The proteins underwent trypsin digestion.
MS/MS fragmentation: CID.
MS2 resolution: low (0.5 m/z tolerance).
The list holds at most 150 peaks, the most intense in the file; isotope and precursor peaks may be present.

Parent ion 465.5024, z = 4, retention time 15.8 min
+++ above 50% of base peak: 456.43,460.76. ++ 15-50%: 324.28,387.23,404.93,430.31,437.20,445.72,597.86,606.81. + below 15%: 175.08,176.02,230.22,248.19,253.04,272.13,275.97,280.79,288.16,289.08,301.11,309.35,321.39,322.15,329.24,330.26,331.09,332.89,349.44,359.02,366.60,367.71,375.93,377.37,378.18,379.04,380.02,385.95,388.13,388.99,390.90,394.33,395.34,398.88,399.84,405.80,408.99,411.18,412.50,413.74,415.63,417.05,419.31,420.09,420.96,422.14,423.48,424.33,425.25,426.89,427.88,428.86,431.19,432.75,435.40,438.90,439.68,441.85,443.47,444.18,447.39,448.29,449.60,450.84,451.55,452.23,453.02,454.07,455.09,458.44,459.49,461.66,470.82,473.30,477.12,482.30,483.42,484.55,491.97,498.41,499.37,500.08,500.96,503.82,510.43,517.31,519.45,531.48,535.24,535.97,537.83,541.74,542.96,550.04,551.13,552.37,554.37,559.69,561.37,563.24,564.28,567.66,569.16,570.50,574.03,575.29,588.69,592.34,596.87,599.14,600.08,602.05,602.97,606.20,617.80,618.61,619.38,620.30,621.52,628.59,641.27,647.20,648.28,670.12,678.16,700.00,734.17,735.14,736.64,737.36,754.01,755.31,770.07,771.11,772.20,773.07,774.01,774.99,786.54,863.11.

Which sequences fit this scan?
[TMT6plex]-HHGQHVAESPYVLR
Confidence: 99%

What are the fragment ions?
- y1, 175.08
- y2, 288.16
- y5++, 324.28
- b7+++, 332.89
- y6++, 367.71
- b8+++, 375.93
- y3, 387.23
- y3 isotope, 388.13
- b9+++, 404.93
- b5++, 413.74
- b10+++, 437.20
- precursor-H2O++++, 460.76
- y4, 550.04
- y4 isotope, 551.13
- b8++, 563.24
- b9-H2O++, 597.86
- b9++, 606.81
- y5, 647.20
- y5 isotope, 648.28